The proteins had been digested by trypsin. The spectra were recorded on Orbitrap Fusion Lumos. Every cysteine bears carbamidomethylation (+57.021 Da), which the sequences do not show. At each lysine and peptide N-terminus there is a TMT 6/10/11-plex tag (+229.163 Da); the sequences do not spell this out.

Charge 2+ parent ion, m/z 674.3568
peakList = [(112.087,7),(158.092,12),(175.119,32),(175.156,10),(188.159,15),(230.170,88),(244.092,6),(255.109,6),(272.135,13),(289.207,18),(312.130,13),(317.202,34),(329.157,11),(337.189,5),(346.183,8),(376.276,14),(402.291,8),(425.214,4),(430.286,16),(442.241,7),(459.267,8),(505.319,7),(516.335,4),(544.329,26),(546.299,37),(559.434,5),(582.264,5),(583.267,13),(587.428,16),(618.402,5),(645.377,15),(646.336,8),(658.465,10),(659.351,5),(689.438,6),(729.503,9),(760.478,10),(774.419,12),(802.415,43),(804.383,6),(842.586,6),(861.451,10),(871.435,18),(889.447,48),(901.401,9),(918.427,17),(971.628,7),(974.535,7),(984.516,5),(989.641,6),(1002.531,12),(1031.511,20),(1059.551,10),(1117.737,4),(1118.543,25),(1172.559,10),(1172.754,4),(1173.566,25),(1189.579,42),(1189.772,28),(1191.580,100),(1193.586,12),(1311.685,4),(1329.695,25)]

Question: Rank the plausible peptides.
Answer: SLNEESLGNR (prob. 99%)

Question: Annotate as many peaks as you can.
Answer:
175.119: y(1)+
346.183: y(3)+
459.267: y(4)+
546.299: y(5)+
804.383: y(7)+
918.427: y(8)+
1031.511: y(9)+
317.202: b(1)+
430.286: b(2)+
544.329: b(3)+
802.415: b(5)+
889.447: b(6)+
1002.531: b(7)+
1059.551: b(8)+
158.092: y(1)-NH3+
272.135: y(2)-NH3+
329.157: y(3)-NH3+
442.241: y(4)-NH3+
901.401: y(8)-NH3+
871.435: b(6)-H2O+
984.516: b(7)-H2O+
289.207: a(1)+
402.291: a(2)+
516.335: a(3)+
774.419: a(5)+
861.451: a(6)+
974.535: a(7)+
244.092: int(NE)
112.087: imm. R-NH3
230.170: whole tag

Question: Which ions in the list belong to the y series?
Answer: y1, y3, y4, y5, y7, y8 and y9.